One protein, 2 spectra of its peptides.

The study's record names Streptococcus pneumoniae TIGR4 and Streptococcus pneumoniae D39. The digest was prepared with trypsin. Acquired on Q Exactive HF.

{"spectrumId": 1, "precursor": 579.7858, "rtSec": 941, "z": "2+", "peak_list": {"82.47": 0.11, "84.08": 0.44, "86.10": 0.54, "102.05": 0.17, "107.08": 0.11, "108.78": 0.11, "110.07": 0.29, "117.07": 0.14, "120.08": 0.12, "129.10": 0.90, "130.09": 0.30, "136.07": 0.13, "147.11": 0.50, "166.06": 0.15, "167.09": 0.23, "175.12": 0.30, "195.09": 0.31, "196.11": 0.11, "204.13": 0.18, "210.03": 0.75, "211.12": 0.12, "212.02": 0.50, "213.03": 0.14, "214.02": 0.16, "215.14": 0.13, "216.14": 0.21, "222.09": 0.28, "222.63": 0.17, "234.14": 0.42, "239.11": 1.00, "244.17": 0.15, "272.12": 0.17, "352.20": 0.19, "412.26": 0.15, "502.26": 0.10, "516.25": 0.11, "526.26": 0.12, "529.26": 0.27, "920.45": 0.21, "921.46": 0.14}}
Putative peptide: THLDEESISK [0.99]
Matched peaks: imm. K-NH3 84.08; imm. L/I 86.10; imm. E 102.05; imm. H 110.07; y(1)-H2O 129.10; y(1)-NH3 130.09; y(1) 147.11; a(2) 211.12; y(2)-H2O 216.14; y(2) 234.14; b(2) 239.11; b(3) 352.20; y(9) 2+ 529.26; y(8) 920.45

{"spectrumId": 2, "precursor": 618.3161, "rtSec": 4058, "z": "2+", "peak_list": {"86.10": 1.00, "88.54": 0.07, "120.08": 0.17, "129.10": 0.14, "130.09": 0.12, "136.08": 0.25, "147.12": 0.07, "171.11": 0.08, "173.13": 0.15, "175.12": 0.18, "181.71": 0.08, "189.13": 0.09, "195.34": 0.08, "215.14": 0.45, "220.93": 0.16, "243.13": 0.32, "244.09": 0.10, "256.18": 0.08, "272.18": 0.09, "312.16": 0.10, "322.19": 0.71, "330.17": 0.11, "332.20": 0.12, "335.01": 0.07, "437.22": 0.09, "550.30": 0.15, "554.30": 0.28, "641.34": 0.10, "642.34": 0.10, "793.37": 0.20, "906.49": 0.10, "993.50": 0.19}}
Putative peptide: IESLNELDFR [0.99]
Matched peaks: imm. L/I 86.10; imm. F 120.08; y(1) 175.12; a(2) 215.14; b(2) 243.13; internal-NE 244.09; b(3)-H2O 312.16; y(2) 322.19; b(3) 330.17; y(3) 437.22; y(4) 550.30; y(6) 793.37; y(8) 993.50

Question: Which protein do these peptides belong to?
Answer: Type I restriction-modification system, R subunit, putative (SPD_0784, A0A0H2ZP49, Streptococcus pneumoniae).

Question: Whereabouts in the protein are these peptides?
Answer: IESLNELDFR (794-803), THLDEESISK (975-984).

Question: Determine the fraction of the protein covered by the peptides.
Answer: That is 20 of 1116 residues, so 2%.